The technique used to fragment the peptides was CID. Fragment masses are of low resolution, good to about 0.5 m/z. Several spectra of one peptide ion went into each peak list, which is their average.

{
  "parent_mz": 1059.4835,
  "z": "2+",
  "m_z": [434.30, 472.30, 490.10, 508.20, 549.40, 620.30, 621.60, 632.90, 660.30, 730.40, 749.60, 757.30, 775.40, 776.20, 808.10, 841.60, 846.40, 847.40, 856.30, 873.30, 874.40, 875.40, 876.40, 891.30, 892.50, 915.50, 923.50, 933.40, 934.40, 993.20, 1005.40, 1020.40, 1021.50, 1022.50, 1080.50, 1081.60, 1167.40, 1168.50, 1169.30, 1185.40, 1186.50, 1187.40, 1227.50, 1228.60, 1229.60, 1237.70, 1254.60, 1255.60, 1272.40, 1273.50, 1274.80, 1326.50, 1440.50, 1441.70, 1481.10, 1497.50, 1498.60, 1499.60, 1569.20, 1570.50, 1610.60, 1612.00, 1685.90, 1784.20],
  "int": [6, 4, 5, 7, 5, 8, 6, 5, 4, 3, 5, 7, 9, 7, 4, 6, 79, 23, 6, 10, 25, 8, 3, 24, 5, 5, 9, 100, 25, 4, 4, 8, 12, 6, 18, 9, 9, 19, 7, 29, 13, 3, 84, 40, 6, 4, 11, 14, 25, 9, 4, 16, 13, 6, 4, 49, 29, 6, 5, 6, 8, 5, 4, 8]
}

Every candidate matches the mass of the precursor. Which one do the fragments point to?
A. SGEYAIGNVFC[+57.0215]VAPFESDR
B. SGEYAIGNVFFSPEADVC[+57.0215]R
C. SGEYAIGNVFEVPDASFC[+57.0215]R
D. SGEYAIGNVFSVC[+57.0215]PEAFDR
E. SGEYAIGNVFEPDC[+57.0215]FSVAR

Choice B, SGEYAIGNVFFSPEADVC[+57.0215]R. How many b and y ions match? 11 for A, 19 for B, 13 for C, 12 for D and 12 for E.

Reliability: 99%
Ions assigned:
ion	m/z
y8	933.40
y10	1227.50
y7	846.40
y13	1497.50
y10 13C	1228.60
b11	1185.40
b12	1272.40
b9-NH3	874.40
y8 13C	934.40
b9	891.30
y7 13C	847.40
b11-NH3	1168.50
y9	1080.50
y11	1326.50
b12-NH3	1255.60
b11 13C	1186.50
y12	1440.50
b10-NH3	1021.50
b12-H2O	1254.60
b9-H2O	873.30
y9 13C	1081.60
b11-H2O	1167.40
b12 13C	1273.50
b8-NH3	775.40
b9-NH3 13C	875.40
b10-H2O	1020.40
y5	620.30
y14	1610.60
b5	508.20
b11-NH3 13C	1169.30
y3	434.30
b10-NH3 13C	1022.50
y12 13C	1441.70
b5-H2O	490.10
b7-H2O	660.30